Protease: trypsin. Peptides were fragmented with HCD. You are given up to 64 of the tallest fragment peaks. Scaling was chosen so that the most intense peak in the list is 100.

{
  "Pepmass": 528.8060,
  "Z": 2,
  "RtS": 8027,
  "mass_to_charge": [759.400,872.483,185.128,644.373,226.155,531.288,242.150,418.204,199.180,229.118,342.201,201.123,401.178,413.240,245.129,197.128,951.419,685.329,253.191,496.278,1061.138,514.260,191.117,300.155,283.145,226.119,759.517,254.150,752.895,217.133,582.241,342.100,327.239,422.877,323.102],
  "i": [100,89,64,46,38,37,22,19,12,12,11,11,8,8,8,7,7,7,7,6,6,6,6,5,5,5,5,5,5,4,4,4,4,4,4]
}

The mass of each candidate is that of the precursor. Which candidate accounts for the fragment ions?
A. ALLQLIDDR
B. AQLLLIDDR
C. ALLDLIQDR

The answer is ALLDLIQDR, option C. Matched b and y ions per candidate: 3 for A, 0 for B and 7 for C.

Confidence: secure
Fragment annotation:
* 185.128 = b(2)
* 201.123 = int LD-CO
* 229.118 = int LD
* 242.150 = int IQ
* 342.201 = int LLD
* 401.178 = y(3)-NH3
* 413.240 = b(4)
* 418.204 = y(3)
* 514.260 = y(4)-NH3
* 531.288 = y(4)
* 644.373 = y(5)
* 759.400 = y(6)
* 872.483 = y(7)